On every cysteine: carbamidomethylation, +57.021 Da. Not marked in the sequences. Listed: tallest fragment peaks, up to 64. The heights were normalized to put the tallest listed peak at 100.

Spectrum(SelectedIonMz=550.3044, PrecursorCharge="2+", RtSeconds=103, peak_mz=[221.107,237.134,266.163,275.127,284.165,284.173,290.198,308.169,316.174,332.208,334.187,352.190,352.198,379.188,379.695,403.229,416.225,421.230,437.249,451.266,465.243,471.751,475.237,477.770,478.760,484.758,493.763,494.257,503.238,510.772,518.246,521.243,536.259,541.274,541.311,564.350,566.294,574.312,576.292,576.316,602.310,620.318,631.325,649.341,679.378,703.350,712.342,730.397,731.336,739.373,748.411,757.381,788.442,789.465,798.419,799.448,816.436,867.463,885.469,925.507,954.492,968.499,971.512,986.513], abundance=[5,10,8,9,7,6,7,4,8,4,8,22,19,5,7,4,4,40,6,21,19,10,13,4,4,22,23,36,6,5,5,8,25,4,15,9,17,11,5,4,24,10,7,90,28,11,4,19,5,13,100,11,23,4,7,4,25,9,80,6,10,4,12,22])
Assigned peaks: 237.134 = internal HV; 266.163 = y2-H2O; 275.127 = internal HH; 284.173 = y2; 334.187 = b3-H2O; 352.198 = b3; 421.230 = y3; 451.266 = b4; 465.243 = internal HVID; 484.758 = y8-H2O(2+); 493.763 = y8(2+); 503.238 = internal IDHH; 518.246 = y4-H2O; 536.259 = y4; 564.350 = b5; 631.325 = y5-H2O; 649.341 = y5; 679.378 = b6; 730.397 = y6-H2O; 748.411 = y6; 788.442 = a7; 798.419 = b7-H2O; 816.436 = b7; 867.463 = y7-H2O; 885.469 = y7; 968.499 = y8-H2O; 986.513 = y8
Proposed peptide: ITHVIDHHK, almost certain, 99%
PTMs: none; Precursor error: +0.7 ppm; Explained intensity: 66%; Bonds covered: 7 of 8; Measured neutral mass: 1098.594 Da

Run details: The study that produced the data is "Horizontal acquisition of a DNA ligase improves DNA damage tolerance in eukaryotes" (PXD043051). Sample species: Adineta vaga. Recorded for this sample: material: whole animal soluble protein extract. Proteolytic enzyme: trypsin. The measurements were made on timsTOF Pro.